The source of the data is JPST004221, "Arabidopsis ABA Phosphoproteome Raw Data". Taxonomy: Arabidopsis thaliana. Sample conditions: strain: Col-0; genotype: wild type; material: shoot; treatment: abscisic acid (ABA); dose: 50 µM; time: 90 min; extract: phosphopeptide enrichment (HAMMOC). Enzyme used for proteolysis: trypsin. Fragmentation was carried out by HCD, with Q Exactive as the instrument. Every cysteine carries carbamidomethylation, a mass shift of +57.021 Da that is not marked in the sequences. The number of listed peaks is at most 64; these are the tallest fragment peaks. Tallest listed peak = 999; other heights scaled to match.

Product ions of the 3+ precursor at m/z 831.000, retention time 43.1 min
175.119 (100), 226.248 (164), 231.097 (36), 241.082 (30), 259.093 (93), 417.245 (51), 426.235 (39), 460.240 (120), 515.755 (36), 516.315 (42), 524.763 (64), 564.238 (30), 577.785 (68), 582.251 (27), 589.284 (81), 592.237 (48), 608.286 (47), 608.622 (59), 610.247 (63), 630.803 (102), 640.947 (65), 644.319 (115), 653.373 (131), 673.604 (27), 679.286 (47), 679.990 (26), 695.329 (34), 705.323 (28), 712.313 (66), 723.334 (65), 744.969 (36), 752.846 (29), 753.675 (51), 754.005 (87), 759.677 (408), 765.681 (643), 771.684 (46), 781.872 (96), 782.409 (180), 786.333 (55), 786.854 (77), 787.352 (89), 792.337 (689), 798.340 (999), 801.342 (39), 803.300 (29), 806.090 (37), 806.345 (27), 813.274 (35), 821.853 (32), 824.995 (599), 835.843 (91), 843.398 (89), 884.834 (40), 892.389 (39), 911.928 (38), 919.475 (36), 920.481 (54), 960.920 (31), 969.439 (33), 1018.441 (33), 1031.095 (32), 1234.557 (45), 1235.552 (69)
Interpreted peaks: parent-H3PO4+++ 798.34; parent-H2O+++ 825.00; y(6)+ 782.41; y(5)+ 653.37; y(7)++ 460.24; y(10)-H3PO4++ 630.80; y(1)+ 175.12; b(2)+ 259.09; y(13)-H3PO4++ 835.84; y(9)++ 589.28; b(6)+ 723.33; y(8)++ 524.76; b(5)+ 610.25; y(3)+ 417.25; b(5)-H2O+ 592.24; y(4)+ 516.32; y(13)++ 884.83; y(14)-H3PO4++ 892.39; y(7)+ 919.48; a(2)+ 231.10; y(17)+++ 744.97; y(8)-H2O++ 515.76; y(11)-H3PO4++ 695.33; y(15)-H3PO4++ 960.92; b(2)-H2O+ 241.08; b(6)-H2O+ 705.32; a(5)+ 582.25
Best hit: EEVDHIS[+79.9663]NET[+79.9663]EEHEHVLER
Reliability: high, 99%
Molecular formula: C96H149N29O45P2; Cleavages seen: 11 of 18; Neutral mass: 2489.978 Da